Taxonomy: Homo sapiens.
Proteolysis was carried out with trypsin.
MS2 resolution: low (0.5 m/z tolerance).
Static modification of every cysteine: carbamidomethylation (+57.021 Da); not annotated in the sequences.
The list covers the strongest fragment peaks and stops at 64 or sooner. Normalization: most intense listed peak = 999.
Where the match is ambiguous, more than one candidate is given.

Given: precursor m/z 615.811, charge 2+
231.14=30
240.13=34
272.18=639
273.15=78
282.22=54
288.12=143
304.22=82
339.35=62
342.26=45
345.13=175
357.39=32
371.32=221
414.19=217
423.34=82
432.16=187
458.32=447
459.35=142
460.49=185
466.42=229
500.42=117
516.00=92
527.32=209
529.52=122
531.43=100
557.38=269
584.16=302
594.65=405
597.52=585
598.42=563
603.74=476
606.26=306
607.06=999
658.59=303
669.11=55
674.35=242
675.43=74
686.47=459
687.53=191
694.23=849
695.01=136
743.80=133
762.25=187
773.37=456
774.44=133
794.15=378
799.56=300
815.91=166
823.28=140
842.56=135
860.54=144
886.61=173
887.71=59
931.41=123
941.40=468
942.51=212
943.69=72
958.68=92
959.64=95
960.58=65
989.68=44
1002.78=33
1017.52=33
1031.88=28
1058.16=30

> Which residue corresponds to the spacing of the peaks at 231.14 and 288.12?
Delta = 56.98; match: glycine (G) (residue mass 57.02).

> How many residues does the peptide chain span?
Peptide length = 12 residues.

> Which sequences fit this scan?
[Acetyl]-MGGGSIEVSVPR, 0.90

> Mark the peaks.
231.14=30 b2+
240.13=34 ?
272.18=639 y2+
273.15=78 ?
282.22=54 ?
288.12=143 b3+
304.22=82 ?
339.35=62 ?
342.26=45 ?
345.13=175 b4+
357.39=32 ?
371.32=221 y3+
414.19=217 b5-H2O+
423.34=82 ?
432.16=187 b5+
458.32=447 y4+
459.35=142 y4+ isotope
460.49=185 ?
466.42=229 ?
500.42=117 ?
516.00=92 ?
527.32=209 b6-H2O+
529.52=122 y11++
531.43=100 ?
557.38=269 y5+
584.16=302 ?
594.65=405 ?
597.52=585 ?
598.42=563 ?
603.74=476 ?
606.26=306 ?
607.06=999 parent-H2O++
658.59=303 ?
669.11=55 ?
674.35=242 b7+
675.43=74 b7+ isotope
686.47=459 y6+
687.53=191 y6+ isotope
694.23=849 ?
695.01=136 ?
743.80=133 ?
762.25=187 ?
773.37=456 b8+
774.44=133 b8+ isotope
794.15=378 ?
799.56=300 y7+
815.91=166 ?
823.28=140 ?
842.56=135 ?
860.54=144 b9+
886.61=173 y8+
887.71=59 y8+ isotope
931.41=123 ?
941.40=468 ?
942.51=212 ?
943.69=72 ?
958.68=92 ?
959.64=95 b10+
960.58=65 b10+ isotope
989.68=44 ?
1002.78=33 ?
1017.52=33 ?
1031.88=28 ?
1058.16=30 ?